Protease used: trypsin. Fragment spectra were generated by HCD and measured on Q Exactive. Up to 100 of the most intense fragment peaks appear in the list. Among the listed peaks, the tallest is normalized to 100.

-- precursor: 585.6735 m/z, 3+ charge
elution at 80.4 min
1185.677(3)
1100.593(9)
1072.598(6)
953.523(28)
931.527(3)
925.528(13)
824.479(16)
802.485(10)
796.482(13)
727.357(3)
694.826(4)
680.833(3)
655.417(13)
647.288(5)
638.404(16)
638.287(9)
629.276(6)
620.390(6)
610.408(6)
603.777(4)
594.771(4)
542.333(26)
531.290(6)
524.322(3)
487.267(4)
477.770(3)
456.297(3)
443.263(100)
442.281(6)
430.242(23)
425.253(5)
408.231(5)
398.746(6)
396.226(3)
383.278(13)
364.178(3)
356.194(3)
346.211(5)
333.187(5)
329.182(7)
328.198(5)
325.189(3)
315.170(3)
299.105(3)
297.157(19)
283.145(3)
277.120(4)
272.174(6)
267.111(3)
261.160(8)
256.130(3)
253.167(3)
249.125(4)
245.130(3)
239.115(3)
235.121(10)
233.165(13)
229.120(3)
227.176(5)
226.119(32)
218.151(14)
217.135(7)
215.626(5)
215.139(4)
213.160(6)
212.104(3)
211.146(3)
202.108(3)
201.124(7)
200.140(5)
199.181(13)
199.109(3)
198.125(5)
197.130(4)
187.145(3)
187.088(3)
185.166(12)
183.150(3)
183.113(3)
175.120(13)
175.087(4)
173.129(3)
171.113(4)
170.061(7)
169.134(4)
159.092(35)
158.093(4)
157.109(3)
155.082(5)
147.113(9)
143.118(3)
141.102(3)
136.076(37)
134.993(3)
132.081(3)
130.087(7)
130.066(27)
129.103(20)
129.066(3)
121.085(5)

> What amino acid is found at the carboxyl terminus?
Lysine, K.

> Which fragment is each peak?
y4+ (443.263) | W immonium (159.092) | PQ internal (226.119) | b8+ (953.523) | y5+ (542.333) | y1-H2O+ (129.103) | PQA internal (297.157) | b7+ (824.479) | b6+ (638.404) | y2+ (218.151) | a8+ (925.528) | a2+ (199.181) | FI-CO internal (233.165) | b3+ (383.278) | a7+ (796.482) | y6+ (655.417) | IV-CO internal (185.166) | y7+ (802.485) | b9+ (1100.593) | y1+ (147.113) | FI internal (261.160) | y1-NH3+ (130.087) | y2-NH3+ (201.124) | y3-NH3+ (329.182) | b6-H2O+ (620.390) | IV internal (213.160) | a6+ (610.408) | a9+ (1072.598) | y3-H2O+ (328.198) | y4-H2O+ (425.253) | PQ-CO internal (198.125) | b2+ (227.176) | PG internal (155.082) | y2-H2O+ (200.140) | y3+ (346.211) | VP internal (197.130) | EF internal (277.120) | EF-CO internal (249.125) | VP-CO internal (169.134) | PGT internal (256.130) | y8+ (931.527) | VPQ internal (325.189) | VPQA internal (396.226)

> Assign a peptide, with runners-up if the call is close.
LLRPGTWEFIVPQAK
Reliability: near certain, 99%
Next best: n/a

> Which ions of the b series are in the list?
b2, b3, b6, b7, b8 and b9.

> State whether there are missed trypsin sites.
Zero missed sites.

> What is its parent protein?
Asl1-like glycosyl hydrolase catalytic domain-containing protein (KsCSTR_38890, Q1PUP1, Kuenenia stuttgartiensis), residues 141 to 155 (shared; other genes: 1).

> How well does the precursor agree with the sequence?
By calculation the m/z is 585.6699, which means an error of +6.1 ppm.